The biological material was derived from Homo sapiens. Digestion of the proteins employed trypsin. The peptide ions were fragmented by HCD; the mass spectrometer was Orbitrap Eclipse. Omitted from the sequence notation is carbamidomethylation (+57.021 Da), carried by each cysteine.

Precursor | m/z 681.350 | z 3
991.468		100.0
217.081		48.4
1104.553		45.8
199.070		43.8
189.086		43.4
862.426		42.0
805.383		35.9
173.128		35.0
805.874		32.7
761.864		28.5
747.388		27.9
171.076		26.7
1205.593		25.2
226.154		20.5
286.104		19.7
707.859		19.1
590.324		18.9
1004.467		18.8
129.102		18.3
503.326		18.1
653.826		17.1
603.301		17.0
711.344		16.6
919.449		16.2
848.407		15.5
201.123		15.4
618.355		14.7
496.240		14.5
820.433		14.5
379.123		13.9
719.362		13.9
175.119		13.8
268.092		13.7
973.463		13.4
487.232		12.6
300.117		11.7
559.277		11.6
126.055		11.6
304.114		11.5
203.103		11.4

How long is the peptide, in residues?
19 residues in total.

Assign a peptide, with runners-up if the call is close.
SLSDPKPLSPTAEESAKER
Confidence: 0.99

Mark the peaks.
  173.128 a2
  175.119 y1
  201.123 b2
  300.117 int. SDP
  559.277 y10^2
  590.324 y5
  653.826 b13-17^2
  707.859 y13^2
  719.362 y6
  761.864 b15-17^2
  820.433 y15^2
  848.407 y7
  919.449 y8

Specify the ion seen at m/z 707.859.
m/z 707.859 is assigned as y13^2, that is, the last 13 residues (PLSPTAEESAKER), charge 2+.

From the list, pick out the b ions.
b2.

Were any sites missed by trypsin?
The enzyme failed to cut after K17, giving a count of 1.

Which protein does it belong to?
Protein bassoon (BSN, Q9UPA5), residues 2849 to 2867.